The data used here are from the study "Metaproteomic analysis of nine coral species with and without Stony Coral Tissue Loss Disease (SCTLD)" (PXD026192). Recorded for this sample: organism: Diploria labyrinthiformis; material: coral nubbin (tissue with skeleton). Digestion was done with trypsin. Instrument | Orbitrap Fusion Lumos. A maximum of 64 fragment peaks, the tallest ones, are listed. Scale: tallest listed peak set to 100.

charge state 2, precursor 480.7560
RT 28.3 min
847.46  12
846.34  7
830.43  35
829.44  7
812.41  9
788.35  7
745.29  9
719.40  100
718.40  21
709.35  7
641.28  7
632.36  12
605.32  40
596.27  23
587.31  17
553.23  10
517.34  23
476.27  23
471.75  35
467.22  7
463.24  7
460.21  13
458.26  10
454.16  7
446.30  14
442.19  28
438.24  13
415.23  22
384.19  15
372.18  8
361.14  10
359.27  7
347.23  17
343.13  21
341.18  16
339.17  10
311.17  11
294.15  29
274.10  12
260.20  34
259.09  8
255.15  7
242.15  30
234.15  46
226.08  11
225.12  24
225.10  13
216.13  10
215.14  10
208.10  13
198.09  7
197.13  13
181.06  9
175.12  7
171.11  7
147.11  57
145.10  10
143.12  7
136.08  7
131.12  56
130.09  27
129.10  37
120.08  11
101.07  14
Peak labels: y1 147.11 | y2 234.15 | y3 347.23 | y4 476.27 | y5 605.32 | y6 718.40 | y1-H2O 129.10 | y1-NH3 130.09 | y2-H2O 216.13 | y4-H2O 458.26 | y5-H2O 587.31 | b2-H2O 225.10 | b2-NH3 226.08 | b3-NH3 339.17 | b4-H2O 467.22 | b5-H2O 596.27 | b6-H2O 709.35 | a1 101.07 | prec-H2O++ 471.75 | IEE internal 372.18
Shortlist:
1. QNIEELSK	confident, 99%
PTMs: none
Monoisotopic mass: 959.4924 Da
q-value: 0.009
Order not fixed by the main ion series: Q1-N2